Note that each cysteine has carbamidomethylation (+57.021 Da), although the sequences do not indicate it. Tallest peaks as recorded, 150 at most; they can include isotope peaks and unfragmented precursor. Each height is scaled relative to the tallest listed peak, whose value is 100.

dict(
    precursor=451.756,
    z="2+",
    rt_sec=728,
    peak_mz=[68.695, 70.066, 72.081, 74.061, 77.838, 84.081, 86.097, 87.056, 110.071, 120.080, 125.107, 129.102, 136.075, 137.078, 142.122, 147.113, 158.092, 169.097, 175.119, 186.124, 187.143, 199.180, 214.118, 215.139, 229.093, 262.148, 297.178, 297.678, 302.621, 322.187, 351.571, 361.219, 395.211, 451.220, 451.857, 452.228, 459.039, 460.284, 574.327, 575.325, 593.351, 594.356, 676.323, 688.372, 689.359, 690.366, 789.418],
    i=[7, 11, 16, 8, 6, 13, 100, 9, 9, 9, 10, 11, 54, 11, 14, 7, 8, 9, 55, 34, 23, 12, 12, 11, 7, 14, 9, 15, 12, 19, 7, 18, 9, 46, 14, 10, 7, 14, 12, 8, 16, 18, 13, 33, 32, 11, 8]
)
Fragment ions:
- imm. V, 72.081
- imm. T, 74.061
- imm. L/I, 86.097
- imm. N, 87.056
- y1-17, 158.092
- y1, 175.119
- internal NV-28, 186.124
- a2, 187.143
- internal NV, 214.118
- b2, 215.139
- internal NN, 229.093
- y2, 262.148
- y3, 361.219
- y7^2+, 395.211
- y4, 460.284
- y5, 574.327
- y5 iso1, 575.325
- y6, 688.372
- y7, 789.418
ID: LTNNVVSR, 99%
Modified residues: none
Bonds covered: 7 of 7
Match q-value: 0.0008
Taxon: Aspergillus brasiliensis
Measured neutral mass: 901.497 Da
Residues whose order the peaks leave open: none

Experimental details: The biological material was derived from Aspergillus brasiliensis CBS 101740. Conditions of this sample: strain: CBS 101740; material: conidia; treatment: untreated control; dose: 0 J/cm2. Digestion was done with trypsin. Instrument of acquisition: Q Exactive HF.